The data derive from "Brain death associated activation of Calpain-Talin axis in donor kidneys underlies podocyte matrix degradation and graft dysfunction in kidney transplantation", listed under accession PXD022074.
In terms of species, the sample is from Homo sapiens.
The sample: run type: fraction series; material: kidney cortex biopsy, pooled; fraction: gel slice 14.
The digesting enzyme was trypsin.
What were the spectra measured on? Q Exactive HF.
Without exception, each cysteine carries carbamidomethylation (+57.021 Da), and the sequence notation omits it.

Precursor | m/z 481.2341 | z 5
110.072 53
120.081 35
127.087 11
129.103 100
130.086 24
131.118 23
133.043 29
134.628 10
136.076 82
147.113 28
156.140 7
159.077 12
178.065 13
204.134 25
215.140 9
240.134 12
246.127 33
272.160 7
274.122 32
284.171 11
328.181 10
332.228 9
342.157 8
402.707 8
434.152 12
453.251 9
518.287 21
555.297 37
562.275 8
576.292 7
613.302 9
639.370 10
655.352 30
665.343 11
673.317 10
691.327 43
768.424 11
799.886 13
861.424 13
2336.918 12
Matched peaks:
- y1-H2O, 129.103
- Imm-Y, 136.076
- Imm-H, 110.072
- y10++, 555.297
- Imm-F, 120.081
- a2, 246.127
- b2, 274.122
- y6, 655.352
- Imm-C(cam), 133.043
- y1, 147.113
- y2, 204.134
- y1-NH3, 130.086
- y5, 518.287
- y15++, 799.886
- b3, 434.152
- y12++, 665.343
- y6++, 328.181
- y3, 332.228
- y8++, 453.251
- internal GFH, 342.157
- y16+++, 576.292
Best match: LCCLEKGPN[Deamidated]GYGFHLHGEKGK
Estimated confidence: strong, 95%
Modified residues: deamidation on N9 | Chemical formula: C105H160N30O31S2 | Precursor mass error: +1.4 ppm | Matched intensity: 72% | Backbone bonds with an ion: 12 of 20 | Protein match: Na(+)/H(+) exchange regulatory cofactor NHE-RF1 (NHERF1, O14745) | Measured neutral mass: 2401.134 Da | Stretches of unproven order: L1-C2, L4-E5, G7-N9, G10-Y11, G12-F13, H14-L15, G17-E18